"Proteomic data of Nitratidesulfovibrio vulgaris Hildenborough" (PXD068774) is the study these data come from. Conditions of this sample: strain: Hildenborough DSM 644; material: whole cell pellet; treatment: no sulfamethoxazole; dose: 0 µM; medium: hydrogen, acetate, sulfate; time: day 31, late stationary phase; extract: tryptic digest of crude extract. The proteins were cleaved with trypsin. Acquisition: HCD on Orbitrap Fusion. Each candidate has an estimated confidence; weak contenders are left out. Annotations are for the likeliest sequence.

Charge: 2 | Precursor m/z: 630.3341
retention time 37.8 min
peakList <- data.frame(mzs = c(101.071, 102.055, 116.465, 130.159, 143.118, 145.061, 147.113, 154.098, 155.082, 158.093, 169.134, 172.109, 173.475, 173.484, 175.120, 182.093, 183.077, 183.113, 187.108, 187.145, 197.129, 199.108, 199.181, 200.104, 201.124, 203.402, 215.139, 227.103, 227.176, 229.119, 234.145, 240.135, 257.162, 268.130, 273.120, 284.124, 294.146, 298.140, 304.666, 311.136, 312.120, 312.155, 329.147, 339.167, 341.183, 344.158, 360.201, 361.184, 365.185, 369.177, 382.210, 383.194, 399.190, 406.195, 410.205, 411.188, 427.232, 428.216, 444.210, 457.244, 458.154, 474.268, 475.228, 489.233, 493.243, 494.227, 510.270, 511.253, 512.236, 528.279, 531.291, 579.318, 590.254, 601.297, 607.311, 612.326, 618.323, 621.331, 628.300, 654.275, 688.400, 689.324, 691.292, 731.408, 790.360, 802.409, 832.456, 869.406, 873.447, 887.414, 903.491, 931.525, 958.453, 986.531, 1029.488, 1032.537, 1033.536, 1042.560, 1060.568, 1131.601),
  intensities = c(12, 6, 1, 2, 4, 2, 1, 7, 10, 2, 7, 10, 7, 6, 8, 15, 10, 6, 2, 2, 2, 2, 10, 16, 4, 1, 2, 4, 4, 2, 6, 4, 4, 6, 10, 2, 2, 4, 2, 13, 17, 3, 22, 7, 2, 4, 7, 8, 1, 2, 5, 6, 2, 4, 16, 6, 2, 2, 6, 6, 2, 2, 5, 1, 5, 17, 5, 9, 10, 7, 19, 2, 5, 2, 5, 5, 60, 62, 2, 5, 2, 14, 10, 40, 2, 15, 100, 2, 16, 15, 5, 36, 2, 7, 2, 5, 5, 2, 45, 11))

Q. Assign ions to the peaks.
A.
101.071: a1
102.055: E immonium
158.093: y1-NH3
172.109: a2
175.120: y1
182.093: b2-H2O
183.077: b2-NH3
183.113: internal VT-H2O
187.145: internal TI-CO
197.129: internal TI-H2O
200.104: b2
201.124: internal VT
215.139: internal TI
229.119: internal EV
311.136: b3-H2O
312.120: b3-NH3
329.147: b3
344.158: y3-NH3
361.184: y3
410.205: b4-H2O
411.188: b4-NH3
428.216: b4
457.244: y4-NH3
474.268: y4
511.253: b5-H2O
512.236: b5-NH3
531.291: y5
601.297: y6-NH3
618.323: y6
621.331: precursor-H2O^2
731.408: y7
832.456: y8
931.525: y9
1042.560: y10-H2O
1060.568: y10
1131.601: y11

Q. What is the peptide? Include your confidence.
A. QAEVTISGIGER
Estimated probability: 99%
Likely co-fragmented peptide: SGQLAIVDDQGR/2 at m/z 629.82, with b2 145.061, b3 273.120, y3 360.201, y4 475.228, y5 590.254, y6 689.324, y7 802.409, y8 873.447, y9 986.531